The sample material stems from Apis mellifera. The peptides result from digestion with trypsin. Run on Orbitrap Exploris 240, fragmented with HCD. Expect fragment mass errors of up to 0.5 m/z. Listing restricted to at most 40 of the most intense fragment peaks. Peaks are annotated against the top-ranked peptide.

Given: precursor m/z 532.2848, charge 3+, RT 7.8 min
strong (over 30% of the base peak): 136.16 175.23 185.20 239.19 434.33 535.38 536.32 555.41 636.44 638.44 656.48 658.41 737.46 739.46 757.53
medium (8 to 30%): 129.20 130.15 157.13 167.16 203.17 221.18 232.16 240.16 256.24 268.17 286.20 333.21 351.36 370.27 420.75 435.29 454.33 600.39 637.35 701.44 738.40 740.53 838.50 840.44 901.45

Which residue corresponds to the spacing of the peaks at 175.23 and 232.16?
It works out to 56.93, which fits glycine (G) (residue mass 57.02).

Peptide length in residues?
It has 15 residues.

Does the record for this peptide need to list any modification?
None.

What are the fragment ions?
535.38: y5, 636.44: y6, 434.33: y4, 737.46: y7, 175.23: y1, 638.44: b6-H2O, 239.19: b2-NH3, 555.41: b5, 739.46: b7-H2O or y14-H2O++, 757.53: b7, 536.32: y5 M+1, 656.48: b6, 333.21: y3, 637.35: y6 M+1, 838.50: y8, 167.16: y3++, 738.40: y7 M+1, 256.24: b2, 157.13: y1-H2O, 232.16: y2, 435.29: y4 M+1, 454.33: b4, 268.17: y5++, 370.27: b7-H2O++

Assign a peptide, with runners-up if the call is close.
VRPTTTTTTTTTTGR
Match confidence: 99%

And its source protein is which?
Uncharacterized protein LOC411253 isoform X1 (LOC411253, A0A7M7M4P5), residues 514 to 528.

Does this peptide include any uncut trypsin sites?
No site was missed.

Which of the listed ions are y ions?
y1, y2, y3, y4, y5, y6, y7 and y8.